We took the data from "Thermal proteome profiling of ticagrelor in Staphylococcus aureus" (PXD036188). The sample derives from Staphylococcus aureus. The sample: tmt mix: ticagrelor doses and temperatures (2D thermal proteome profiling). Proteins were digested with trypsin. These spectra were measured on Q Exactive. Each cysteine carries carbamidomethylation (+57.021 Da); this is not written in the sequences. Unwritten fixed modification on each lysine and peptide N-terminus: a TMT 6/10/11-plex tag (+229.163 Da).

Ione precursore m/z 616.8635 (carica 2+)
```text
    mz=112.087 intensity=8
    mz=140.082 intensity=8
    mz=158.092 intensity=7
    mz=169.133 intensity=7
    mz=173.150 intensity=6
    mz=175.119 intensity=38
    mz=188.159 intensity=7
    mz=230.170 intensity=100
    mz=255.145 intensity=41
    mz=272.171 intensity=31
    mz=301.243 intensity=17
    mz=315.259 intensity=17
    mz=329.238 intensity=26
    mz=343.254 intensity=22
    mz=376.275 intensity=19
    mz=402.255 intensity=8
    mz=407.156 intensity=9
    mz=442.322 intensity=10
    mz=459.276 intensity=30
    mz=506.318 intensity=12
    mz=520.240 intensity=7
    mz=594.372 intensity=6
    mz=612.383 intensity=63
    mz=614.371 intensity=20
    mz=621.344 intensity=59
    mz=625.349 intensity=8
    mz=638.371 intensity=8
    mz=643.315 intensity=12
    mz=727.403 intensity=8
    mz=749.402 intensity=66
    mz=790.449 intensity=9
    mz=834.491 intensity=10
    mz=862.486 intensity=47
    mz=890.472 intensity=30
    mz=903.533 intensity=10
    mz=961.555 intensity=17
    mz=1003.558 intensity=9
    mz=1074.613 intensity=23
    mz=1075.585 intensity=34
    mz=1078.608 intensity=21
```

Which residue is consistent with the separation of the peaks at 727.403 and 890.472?
The step is 163.069; tyrosine (Y) has residue mass 163.063 and matches it.

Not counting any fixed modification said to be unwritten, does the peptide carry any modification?
Modifications to report: none.

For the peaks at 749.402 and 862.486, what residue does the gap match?
It works out to 113.084, which fits leucine or isoleucine (L/I) (residue mass 113.084).

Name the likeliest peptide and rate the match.
IYDQLVPR
Confidence in the match: confident

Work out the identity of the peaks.
imm. R-NH3 at 112.087 | y1-NH3 at 158.092 | y1 at 175.119 | intact tag at 230.170 | y2-NH3 at 255.145 | y2 at 272.171 | a1 at 315.259 | b1 at 343.254 | int(YDQ) at 407.156 | b2 at 506.318 | int(YDQL) at 520.240 | y5 at 612.383 | b3 at 621.344 | y6 at 727.403 | b4 at 749.402 | a5 at 834.491 | b5 at 862.486 | y7 at 890.472 | b6 at 961.555